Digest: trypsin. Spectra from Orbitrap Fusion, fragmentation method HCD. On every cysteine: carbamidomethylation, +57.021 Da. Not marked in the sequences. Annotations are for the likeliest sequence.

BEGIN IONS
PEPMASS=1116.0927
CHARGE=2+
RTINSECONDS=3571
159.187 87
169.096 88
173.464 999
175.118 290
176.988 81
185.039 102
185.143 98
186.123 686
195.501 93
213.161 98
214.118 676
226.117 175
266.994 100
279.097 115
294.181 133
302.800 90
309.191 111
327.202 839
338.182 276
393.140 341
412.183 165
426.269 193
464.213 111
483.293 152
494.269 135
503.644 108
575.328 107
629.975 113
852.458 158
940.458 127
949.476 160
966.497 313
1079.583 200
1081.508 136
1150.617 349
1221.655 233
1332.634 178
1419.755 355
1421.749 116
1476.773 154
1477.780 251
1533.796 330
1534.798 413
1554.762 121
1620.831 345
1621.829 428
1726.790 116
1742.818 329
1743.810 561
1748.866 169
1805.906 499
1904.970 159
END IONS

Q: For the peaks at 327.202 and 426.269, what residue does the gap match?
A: The gap equals 99.067 and corresponds to valine (V), which has a residue mass of 99.068.

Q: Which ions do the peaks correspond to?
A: y_1 175.118 | a_2 186.123 | internal-VI 213.161 | b_2 214.118 | b_3-H2O 309.191 | b_3 327.202 | y_2 338.182 | b_4 426.269 | b_5 483.293 | y_4 494.269 | y_8 852.458 | y_9-NH3 949.476 | y_9 966.497 | y_10 1079.583 | y_11 1150.617 | y_12 1221.655 | y_14 1419.755 | y_15 1476.773 | y_15 M+1 1477.780 | y_16 1533.796 | y_16 M+1 1534.798 | y_17 1620.831 | y_17 M+1 1621.829 | y_19 1805.906 | y_20 1904.970

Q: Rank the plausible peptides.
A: NVIVGQSGGPTAAINSSLAGVYR, probability 99%

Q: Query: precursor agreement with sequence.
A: Theoretical m/z = 1116.0926, thus error = +0.1 ppm.